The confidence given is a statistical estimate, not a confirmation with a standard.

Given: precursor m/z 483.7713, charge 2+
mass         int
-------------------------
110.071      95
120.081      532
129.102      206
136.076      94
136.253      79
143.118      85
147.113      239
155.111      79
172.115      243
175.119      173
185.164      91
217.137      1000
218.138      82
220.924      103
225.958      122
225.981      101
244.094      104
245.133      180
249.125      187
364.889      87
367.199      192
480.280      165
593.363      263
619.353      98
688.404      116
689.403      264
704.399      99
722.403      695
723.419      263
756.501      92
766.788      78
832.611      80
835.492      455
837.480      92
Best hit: MLELLGYK
Match confidence: 0.99
Modified residues: none; Molecular formula: C45H75N9O12S; Calculated monoisotopic mass: 965.5256 Da; Bond coverage: 6 of 7; Order not shown by the fragments: G6-Y7
Marked peaks: 129.102 [y(1)-H2O] | 136.076 [immonium Y] | 147.113 [y(1)] | 217.137 [a(2)] | 245.133 [b(2)] | 367.199 [y(3)] | 480.280 [y(4)] | 593.363 [y(5)] | 704.399 [y(6)-H2O] | 722.403 [y(6)] | 835.492 [y(7)]

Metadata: Sample from Scophthalmus maximus. Proteolysis was carried out with trypsin. Fragmentation: HCD; instrument: Q Exactive HF.